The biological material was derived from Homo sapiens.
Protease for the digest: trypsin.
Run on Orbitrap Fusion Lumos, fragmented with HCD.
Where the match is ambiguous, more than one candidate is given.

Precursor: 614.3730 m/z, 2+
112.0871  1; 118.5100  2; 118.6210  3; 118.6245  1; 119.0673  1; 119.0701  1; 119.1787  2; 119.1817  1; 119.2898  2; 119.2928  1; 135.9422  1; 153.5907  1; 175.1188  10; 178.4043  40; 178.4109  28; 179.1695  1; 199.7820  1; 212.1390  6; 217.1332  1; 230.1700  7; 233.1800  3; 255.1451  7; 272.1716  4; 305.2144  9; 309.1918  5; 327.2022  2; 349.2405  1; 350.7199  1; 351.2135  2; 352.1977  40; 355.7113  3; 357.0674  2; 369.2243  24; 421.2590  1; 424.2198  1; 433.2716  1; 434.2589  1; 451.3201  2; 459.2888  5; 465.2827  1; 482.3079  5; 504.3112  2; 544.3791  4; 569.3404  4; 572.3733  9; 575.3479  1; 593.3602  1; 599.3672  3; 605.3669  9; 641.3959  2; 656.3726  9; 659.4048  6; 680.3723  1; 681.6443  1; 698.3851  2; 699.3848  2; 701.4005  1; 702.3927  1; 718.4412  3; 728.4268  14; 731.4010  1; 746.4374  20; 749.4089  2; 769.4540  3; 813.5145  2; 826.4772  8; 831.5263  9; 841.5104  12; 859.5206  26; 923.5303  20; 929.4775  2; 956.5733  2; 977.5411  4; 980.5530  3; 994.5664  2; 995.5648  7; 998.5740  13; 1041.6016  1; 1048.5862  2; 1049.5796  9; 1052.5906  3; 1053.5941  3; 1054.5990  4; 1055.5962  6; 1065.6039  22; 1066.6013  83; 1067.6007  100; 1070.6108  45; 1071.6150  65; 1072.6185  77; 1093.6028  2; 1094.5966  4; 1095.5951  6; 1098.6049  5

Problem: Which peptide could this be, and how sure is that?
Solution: (tmtpro)-PGLSSLPPR, probability 99%

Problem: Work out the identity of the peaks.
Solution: 175.1188 [y1] | 272.1716 [y2] | 369.2243 [y3] | 482.3079 [y4] | 569.3404 [y5] | 656.3726 [y6] | 769.4540 [y7] | 826.4772 [y8] | 459.2888 [b2] | 572.3733 [b3] | 659.4048 [b4] | 746.4374 [b5] | 859.5206 [b6] | 956.5733 [b7] | 255.1451 [y2-NH3] | 351.2135 [y3-H2O] | 352.1977 [y3-NH3] | 465.2827 [y4-NH3] | 641.3959 [b4-H2O] | 728.4268 [b5-H2O] | 841.5104 [b6-H2O] | 544.3791 [a3] | 718.4412 [a5] | 831.5263 [a6] | 605.3669 [precursor-H2O^2+] | 112.0871 [R-NH3 immonium] | 305.2144 [cleaved tag]

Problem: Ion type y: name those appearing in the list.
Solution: y1, y2, y3, y4, y5, y6, y7 and y8.